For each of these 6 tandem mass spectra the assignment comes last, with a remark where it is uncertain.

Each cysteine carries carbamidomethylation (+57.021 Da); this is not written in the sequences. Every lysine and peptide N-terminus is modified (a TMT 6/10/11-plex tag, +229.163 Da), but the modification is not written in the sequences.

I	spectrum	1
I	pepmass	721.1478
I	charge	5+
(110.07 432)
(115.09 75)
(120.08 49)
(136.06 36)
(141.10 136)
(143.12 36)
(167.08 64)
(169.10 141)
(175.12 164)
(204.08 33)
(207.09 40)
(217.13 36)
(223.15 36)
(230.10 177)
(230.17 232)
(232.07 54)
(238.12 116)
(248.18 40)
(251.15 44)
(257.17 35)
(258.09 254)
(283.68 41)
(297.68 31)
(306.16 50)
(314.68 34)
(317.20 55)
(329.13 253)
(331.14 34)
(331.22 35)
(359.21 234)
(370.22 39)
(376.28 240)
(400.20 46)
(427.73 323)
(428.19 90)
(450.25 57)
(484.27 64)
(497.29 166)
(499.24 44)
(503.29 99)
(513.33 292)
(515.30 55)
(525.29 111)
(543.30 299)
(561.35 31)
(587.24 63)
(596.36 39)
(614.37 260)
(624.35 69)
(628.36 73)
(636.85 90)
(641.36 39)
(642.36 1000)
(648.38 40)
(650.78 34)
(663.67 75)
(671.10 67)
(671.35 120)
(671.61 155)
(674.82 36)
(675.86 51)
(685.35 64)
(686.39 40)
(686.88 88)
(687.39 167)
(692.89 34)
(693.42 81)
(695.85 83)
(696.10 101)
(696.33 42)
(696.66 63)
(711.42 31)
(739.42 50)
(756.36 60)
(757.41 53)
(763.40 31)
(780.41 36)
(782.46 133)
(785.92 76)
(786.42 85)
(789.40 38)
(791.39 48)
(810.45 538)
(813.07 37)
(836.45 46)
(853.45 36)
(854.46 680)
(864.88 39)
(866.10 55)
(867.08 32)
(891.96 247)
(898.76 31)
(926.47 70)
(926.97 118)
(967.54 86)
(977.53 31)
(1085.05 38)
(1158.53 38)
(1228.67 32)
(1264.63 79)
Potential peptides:
1. EPSVPAPCAVS(ph)AAFERSPS(ph)PAHLPEDHK [0.50]
2. EPSVPAPCAVS(ph)AAFERS(ph)PSPAHLPEDHK [0.25]
3. EPSVPAPCAVSAAFERS(ph)PS(ph)PAHLPEDHK [0.25]
Protein: La ribonucleoprotein 4B (Larp4b, A0A8I6AUI4)
Taxon: Rattus norvegicus
Precursor neutral mass: 3600.703 Da
Assigned peaks (best match): 376.28 = y1 | 513.33 = y2 | 257.17 = y2^2+ | 628.36 = y3 | 314.68 = y3^2+ | 757.41 = y4 | 854.46 = y5 | 427.73 = y5^2+ | 967.54 = y6 | 484.27 = y6^2+ | 636.85 = y9^2+ | 359.21 = b1 | 543.30 = b3 | 642.36 = b4 | 739.42 = b5 | 810.45 = b6 | 836.45 = y5-H2O | 671.35 = y10-H3PO4^2+ | 763.40 = y12-H3PO4^2+ | 525.29 = b3-H2O | 624.35 = b4-H2O | 331.22 = a1 | 515.30 = a3 | 614.37 = a4 | 711.42 = a5 | 782.46 = a6 | 141.10 = PA-CO internal | 169.10 = PA internal | 204.08 = CA-CO internal | 223.15 = HL-CO internal | 230.10 = PC-CO internal | 232.07 = CA internal | 251.15 = HL internal | 258.09 = PC internal | 306.16 = PAH internal | 329.13 = APC internal | 331.14 = CAV internal | 428.19 = PCAV internal | 110.07 = imm. H | 120.08 = imm. F | 230.17 = intact tag

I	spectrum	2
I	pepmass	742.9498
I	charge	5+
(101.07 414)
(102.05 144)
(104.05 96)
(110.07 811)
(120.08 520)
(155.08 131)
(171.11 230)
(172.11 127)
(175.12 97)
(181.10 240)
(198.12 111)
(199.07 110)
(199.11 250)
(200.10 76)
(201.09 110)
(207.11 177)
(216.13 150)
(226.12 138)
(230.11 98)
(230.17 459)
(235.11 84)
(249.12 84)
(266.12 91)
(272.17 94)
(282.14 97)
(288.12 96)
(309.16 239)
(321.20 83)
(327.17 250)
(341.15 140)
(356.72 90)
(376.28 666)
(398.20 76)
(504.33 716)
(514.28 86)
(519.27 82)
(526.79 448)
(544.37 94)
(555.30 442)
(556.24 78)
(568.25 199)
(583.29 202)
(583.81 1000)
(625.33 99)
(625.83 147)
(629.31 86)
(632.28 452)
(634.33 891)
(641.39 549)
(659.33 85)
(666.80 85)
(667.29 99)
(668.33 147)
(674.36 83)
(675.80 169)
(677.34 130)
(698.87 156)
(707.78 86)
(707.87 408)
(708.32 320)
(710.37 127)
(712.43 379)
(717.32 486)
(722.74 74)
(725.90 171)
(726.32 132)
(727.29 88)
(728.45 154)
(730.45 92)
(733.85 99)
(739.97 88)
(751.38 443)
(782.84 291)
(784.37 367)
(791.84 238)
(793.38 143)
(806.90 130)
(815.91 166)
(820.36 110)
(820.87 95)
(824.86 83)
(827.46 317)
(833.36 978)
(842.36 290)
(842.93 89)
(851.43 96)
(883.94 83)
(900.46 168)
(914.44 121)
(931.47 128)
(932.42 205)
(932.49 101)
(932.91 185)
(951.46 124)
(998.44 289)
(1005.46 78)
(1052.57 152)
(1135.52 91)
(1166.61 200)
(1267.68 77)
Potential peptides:
1. T(ph)NSDSALHQSTMTPTQAESFTGGPQDAHQK [0.70]
2. TNS(ph)DSALHQSTMTPTQAESFTGGPQDAHQK [0.20]
3. TNSDS(ph)ALHQSTMTPTQAESFTGGPQDAHQK [0.10]
Precursor neutral mass: 3709.713 Da
Assigned peaks (best match): 376.28 = y1 | 504.33 = y2 | 641.39 = y3 | 321.20 = y3^2+ | 712.43 = y4 | 356.72 = y4^2+ | 827.46 = y5 | 1052.57 = y7 | 526.79 = y7^2+ | 555.30 = y8^2+ | 1166.61 = y9 | 583.81 = y9^2+ | 634.33 = y10^2+ | 707.87 = y11^2+ | 751.38 = y12^2+ | 815.91 = y13^2+ | 851.43 = y14^2+ | 998.44 = b7 | 568.25 = b8^2+ | 632.28 = b9^2+ | 675.80 = b10^2+ | 726.32 = b11^2+ | 791.84 = b12^2+ | 842.36 = b13^2+ | 625.33 = y10-H2O^2+ | 698.87 = y11-H2O^2+ | 806.90 = y13-H2O^2+ | 514.28 = b3-H3PO4 | 629.31 = b4-H3PO4 | 900.46 = b7-H3PO4 | 519.27 = b8-H3PO4^2+ | 583.29 = b9-H3PO4^2+ | 666.80 = b10-H2O^2+ | 677.34 = b11-H3PO4^2+ | 717.32 = b11-H2O^2+ | 782.84 = b12-H2O^2+ | 793.38 = b13-H3PO4^2+ | 833.36 = b13-H2O^2+ | 932.91 = b15-NH3^2+ | 155.08 = GP internal | 171.11 = TP-CO internal | 172.11 = QA-CO internal | 181.10 = TP-H2O internal | 198.12 = PQ-CO internal | 199.11 = TP internal | 200.10 = QA internal | 201.09 = AE internal | 207.11 = SF-CO internal | 226.12 = PQ internal | 230.11 = TQ internal | 235.11 = SF internal | 249.12 = FT internal | 266.12 = HQ internal | 288.12 = AES internal | 309.16 = PTQ-H2O internal | 327.17 = PTQ internal | 341.15 = PQD internal | 398.20 = PTQA internal | 101.07 = imm. Q | 102.05 = imm. E | 104.05 = imm. M | 110.07 = imm. H | 120.08 = imm. F | 230.17 = intact tag | 625.83 = y10-H2O^2+ isotope | 667.29 = b10-H2O^2+ isotope

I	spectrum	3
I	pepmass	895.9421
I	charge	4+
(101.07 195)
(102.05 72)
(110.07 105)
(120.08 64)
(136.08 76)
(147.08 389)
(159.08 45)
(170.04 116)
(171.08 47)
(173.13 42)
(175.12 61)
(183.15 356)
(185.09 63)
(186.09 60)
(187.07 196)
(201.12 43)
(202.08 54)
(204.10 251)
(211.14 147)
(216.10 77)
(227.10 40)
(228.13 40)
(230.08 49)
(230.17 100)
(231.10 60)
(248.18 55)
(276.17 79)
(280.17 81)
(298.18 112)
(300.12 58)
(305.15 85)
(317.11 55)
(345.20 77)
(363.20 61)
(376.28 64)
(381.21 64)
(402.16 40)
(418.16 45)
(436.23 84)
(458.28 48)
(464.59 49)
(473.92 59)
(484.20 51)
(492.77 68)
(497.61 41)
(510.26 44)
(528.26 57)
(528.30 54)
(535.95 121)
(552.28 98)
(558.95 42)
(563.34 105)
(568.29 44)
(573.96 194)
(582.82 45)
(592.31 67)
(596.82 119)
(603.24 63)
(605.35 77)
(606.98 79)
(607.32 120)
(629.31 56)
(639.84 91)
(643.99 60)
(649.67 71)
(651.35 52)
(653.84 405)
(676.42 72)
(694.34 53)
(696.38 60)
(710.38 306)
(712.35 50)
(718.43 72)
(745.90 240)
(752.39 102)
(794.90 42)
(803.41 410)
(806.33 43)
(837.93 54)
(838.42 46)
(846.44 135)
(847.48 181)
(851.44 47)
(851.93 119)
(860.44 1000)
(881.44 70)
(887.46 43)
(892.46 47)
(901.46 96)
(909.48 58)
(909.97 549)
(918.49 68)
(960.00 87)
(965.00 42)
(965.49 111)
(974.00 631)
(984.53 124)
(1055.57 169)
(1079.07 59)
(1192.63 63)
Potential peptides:
1. DLFLEHAHNLADNVQPISTETTVANSDNTGQ [0.99]
Precursor mass error: +3.1 ppm
Protein: CCAAT/enhancer-binding protein gamma (Cebpg, P26801)
Taxon: Rattus norvegicus
Precursor neutral mass: 3579.739 Da
Assigned peaks: 147.08 = y1 | 204.10 = y2 | 305.15 = y3 | 806.33 = y8 | 345.20 = b1 | 458.28 = b2 | 605.35 = b3 | 718.43 = b4 | 847.48 = b5 | 984.53 = b6 | 492.77 = b6^2+ | 1055.57 = b7 | 1192.63 = b8 | 596.82 = b8^2+ | 653.84 = b9^2+ | 436.23 = b9^3+ | 710.38 = b10^2+ | 473.92 = b10^3+ | 745.90 = b11^2+ | 497.61 = b11^3+ | 803.41 = b12^2+ | 535.95 = b12^3+ | 860.44 = b13^2+ | 573.96 = b13^3+ | 909.97 = b14^2+ | 606.98 = b14^3+ | 974.00 = b15^2+ | 649.67 = b15^3+ | 1079.07 = b17^2+ | 186.09 = y2-H2O | 187.07 = y2-NH3 | 402.16 = y4-NH3 | 603.24 = y6-H2O | 794.90 = b12-NH3^2+ | 851.93 = b13-NH3^2+ | 901.46 = b14-NH3^2+ | 965.00 = b15-H2O^2+ | 965.49 = b15-NH3^2+ | 159.08 = TG internal | 173.13 = IS-CO internal | 183.15 = PI-CO internal | 201.12 = IS internal | 202.08 = NS internal | 211.14 = PI internal | 216.10 = NT internal | 228.13 = NL internal | 230.08 = DN internal | 231.10 = TE internal | 280.17 = PIS-H2O internal | 298.18 = PIS internal | 317.11 = NSD internal | 418.16 = SDNT internal | 629.31 = PISTET internal | 101.07 = imm. Q | 102.05 = imm. E | 110.07 = imm. H | 120.08 = imm. F | 230.17 = intact tag | 607.32 = b14^3+ isotope

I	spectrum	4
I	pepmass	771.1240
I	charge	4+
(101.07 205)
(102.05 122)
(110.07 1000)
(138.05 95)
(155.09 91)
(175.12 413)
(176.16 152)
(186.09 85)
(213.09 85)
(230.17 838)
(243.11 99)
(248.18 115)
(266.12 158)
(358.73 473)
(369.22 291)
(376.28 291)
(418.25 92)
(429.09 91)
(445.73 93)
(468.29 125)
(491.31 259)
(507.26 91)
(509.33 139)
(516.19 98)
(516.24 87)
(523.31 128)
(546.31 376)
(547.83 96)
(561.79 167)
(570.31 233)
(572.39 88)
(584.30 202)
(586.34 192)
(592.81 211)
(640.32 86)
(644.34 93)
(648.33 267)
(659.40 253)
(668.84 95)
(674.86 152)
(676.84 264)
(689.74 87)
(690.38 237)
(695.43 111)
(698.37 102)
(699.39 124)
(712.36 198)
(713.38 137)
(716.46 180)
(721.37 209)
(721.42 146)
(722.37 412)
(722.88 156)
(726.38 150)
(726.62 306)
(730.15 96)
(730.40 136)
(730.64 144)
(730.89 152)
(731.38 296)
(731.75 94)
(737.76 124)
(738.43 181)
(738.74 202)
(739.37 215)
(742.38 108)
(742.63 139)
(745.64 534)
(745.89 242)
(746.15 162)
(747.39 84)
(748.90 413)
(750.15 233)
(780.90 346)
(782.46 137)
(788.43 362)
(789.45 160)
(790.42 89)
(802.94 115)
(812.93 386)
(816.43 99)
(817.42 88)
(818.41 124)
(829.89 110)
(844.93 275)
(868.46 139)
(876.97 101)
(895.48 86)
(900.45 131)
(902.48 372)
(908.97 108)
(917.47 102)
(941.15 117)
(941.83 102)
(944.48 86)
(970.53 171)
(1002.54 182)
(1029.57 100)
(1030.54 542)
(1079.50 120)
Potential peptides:
1. STQLENQHQGAPDTSDLM(ox)S(ph)PSKR [0.95]
Precursor mass error: +0.9 ppm
Protein: Integrator complex subunit 10 (Ints10, A0ABK0M081)
Taxon: Rattus norvegicus
Precursor neutral mass: 3080.467 Da
Assigned peaks: 175.12 = y1 | 716.46 = y4 | 358.73 = y4^2+ | 829.89 = y12^2+ | 418.25 = b2 | 546.31 = b3 | 659.40 = b4 | 788.43 = b5 | 902.48 = b6 | 1030.54 = b7 | 584.30 = b8^2+ | 648.33 = b9^2+ | 676.84 = b10^2+ | 712.36 = b11^2+ | 818.41 = b13^2+ | 523.31 = y7-H3PO4^2+ | 674.86 = y10-H3PO4^2+ | 780.90 = y12-H3PO4^2+ | 816.43 = y13-H3PO4^2+ | 844.93 = y14-H3PO4^2+ | 908.97 = y15-H3PO4^2+ | 1002.54 = a7 | 516.19 = PDTSD internal | 101.07 = imm. Q | 102.05 = imm. E | 110.07 = imm. H | 230.17 = intact tag

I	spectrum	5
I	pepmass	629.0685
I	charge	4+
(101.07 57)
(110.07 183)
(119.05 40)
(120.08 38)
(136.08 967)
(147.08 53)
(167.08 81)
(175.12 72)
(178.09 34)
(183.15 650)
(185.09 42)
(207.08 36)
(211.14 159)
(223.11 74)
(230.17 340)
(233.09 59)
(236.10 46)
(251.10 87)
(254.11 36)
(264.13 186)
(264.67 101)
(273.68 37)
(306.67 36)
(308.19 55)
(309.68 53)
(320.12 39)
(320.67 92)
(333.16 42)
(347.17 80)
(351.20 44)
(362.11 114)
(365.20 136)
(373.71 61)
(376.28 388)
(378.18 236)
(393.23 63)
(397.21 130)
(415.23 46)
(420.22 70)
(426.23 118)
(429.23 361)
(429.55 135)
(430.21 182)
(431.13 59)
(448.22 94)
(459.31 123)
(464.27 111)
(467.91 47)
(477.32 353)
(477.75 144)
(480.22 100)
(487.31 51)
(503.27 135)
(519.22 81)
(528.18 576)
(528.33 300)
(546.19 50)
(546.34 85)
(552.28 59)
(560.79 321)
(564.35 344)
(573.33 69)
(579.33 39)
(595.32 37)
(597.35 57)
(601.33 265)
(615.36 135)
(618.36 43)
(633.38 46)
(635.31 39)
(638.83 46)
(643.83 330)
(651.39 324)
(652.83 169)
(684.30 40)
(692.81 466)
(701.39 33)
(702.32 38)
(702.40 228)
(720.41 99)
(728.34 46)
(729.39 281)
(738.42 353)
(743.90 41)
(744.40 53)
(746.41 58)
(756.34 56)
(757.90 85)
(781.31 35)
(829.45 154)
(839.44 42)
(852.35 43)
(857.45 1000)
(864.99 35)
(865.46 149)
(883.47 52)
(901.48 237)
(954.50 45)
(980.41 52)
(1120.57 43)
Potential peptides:
1. YAHQQPPS(ph)PSPIYSSSTK [0.95]
2. YAHQQPPSPS(ph)PIYSSSTK [0.05]
Precursor mass error: +1.7 ppm
Protein: Paxillin (Pxn, Q66H76)
Taxon: Rattus norvegicus
Precursor neutral mass: 2512.245 Da
Assigned peaks (best match): 376.28 = y1 | 477.32 = y2 | 564.35 = y3 | 651.39 = y4 | 738.42 = y5 | 901.48 = y6 | 393.23 = b1 | 464.27 = b2 | 601.33 = b3 | 729.39 = b4 | 365.20 = b4^2+ | 857.45 = b5 | 429.23 = b5^2+ | 954.50 = b6 | 477.75 = b6^2+ | 459.31 = y2-H2O | 546.34 = y3-H2O | 273.68 = y3-H2O^2+ | 633.38 = y4-H2O | 720.41 = y5-H2O | 883.47 = y6-H2O | 839.44 = b5-H2O | 420.22 = b5-H2O^2+ | 1120.57 = b8-H3PO4 | 560.79 = b8-H3PO4^2+ | 652.83 = b10-H3PO4^2+ | 692.81 = b10-H2O^2+ | 757.90 = b12-H3PO4^2+ | 573.33 = a3 | 701.39 = a4 | 829.45 = a5 | 167.08 = PS-H2O internal | 183.15 = PI-CO internal | 185.09 = PS internal | 211.14 = PI internal | 223.11 = YS-CO internal | 233.09 = YS-H2O internal | 251.10 = YS internal | 362.11 = PPS(ph) internal | 546.19 = PPS(ph)PS internal | 101.07 = imm. Q | 110.07 = imm. H | 136.08 = imm. Y | 230.17 = intact tag

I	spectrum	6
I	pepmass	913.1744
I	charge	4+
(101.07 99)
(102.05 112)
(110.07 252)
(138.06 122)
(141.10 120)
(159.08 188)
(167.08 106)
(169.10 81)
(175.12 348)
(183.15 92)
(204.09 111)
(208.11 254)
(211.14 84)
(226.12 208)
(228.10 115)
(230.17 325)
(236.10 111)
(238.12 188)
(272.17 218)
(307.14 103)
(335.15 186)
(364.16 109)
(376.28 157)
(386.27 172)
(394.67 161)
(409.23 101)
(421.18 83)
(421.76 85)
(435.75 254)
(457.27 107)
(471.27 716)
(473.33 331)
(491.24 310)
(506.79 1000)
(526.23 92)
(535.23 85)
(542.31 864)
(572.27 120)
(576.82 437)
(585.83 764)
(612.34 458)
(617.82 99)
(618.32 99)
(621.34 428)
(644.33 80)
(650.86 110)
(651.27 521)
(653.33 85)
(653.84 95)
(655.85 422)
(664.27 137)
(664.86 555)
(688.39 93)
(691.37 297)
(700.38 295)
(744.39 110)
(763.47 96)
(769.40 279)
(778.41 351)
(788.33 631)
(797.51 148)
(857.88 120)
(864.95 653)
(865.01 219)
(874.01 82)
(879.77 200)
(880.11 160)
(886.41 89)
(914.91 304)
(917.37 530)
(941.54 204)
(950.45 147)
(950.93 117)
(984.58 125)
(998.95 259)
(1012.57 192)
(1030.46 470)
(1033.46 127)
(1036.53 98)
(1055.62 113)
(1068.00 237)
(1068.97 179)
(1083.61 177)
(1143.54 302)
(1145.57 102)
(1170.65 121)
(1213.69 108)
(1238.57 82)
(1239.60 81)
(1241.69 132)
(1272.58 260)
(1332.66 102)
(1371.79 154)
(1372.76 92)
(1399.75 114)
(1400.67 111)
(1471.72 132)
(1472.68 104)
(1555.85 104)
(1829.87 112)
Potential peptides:
1. RPAASSAAAASASASS(ph)PAGGGGEAQELLEHCGVCR [0.98]
Precursor mass error: +2.0 ppm
Protein: Transcription intermediary factor 1-beta (Trim28, O08629)
Taxon: Rattus norvegicus
Precursor neutral mass: 3648.668 Da
Assigned peaks: 175.12 = y1 | 335.15 = y2 | 491.24 = y4 | 651.27 = y5 | 788.33 = y6 | 394.67 = y6^2+ | 917.37 = y7 | 1030.46 = y8 | 1143.54 = y9 | 572.27 = y9^2+ | 1272.58 = y10 | 857.88 = y15^2+ | 914.91 = y17^2+ | 998.95 = y19^2+ | 386.27 = b1 | 435.75 = b7^2+ | 941.54 = b8 | 471.27 = b8^2+ | 1012.57 = b9 | 506.79 = b9^2+ | 1083.61 = b10 | 542.31 = b10^2+ | 1170.65 = b11 | 585.83 = b11^2+ | 1241.69 = b12 | 621.34 = b12^2+ | 664.86 = b13^2+ | 1399.75 = b14 | 700.38 = b14^2+ | 1033.46 = y20-H3PO4^2+ | 576.82 = b11-H2O^2+ | 612.34 = b12-H2O^2+ | 655.85 = b13-H2O^2+ | 691.37 = b14-H2O^2+ | 778.41 = b16-H3PO4^2+ | 984.58 = a9 | 1055.62 = a10 | 1213.69 = a12 | 141.10 = PA-CO internal | 159.08 = AS internal | 169.10 = PA internal | 226.12 = PAG internal | 101.07 = imm. Q | 102.05 = imm. E | 110.07 = imm. H | 230.17 = intact tag

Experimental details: The sample was prepared from Rattus norvegicus. The digest was prepared with trypsin. Measurements were performed with LTQ Orbitrap Elite as the instrument.